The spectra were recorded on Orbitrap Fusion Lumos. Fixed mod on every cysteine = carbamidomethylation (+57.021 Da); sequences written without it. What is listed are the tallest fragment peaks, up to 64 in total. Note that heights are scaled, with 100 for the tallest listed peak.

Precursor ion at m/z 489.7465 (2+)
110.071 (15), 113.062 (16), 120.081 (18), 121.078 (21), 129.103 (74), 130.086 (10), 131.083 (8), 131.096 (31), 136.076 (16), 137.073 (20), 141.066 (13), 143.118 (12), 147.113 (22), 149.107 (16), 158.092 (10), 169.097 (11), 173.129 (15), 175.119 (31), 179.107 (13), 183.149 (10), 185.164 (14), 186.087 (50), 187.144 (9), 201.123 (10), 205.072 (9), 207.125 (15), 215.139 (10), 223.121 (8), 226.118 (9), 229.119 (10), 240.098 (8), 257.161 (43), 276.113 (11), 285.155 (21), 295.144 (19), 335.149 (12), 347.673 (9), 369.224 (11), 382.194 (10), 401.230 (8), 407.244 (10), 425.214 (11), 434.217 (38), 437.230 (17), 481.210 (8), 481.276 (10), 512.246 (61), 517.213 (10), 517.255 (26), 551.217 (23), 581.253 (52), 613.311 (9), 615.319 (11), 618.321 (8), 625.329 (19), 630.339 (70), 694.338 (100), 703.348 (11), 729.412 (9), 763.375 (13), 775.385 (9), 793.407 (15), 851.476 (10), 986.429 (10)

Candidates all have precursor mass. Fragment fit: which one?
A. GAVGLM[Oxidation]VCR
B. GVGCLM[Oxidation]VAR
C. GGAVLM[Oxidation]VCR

Answer: C (GGAVLM[Oxidation]VCR). Matches (b and y ions) = 7 for A, 1 for B and 9 for C.

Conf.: 99%
Peak assignments: 694.338 is y(5)+; 630.339 is y(5)-CH4SO+; 581.253 is y(4)+; 186.087 is b(3)+; 257.161 is a(4)+; 434.217 is y(3)+; 175.119 is y(1)+; 517.255 is y(4)-CH4SO+; 285.155 is b(4)+; 793.407 is y(6)+; 335.149 is y(2)+; 481.276 is b(6)-CH4SO+; 158.092 is a(3)+; 729.412 is y(6)-CH4SO+; 347.673 is y(5)++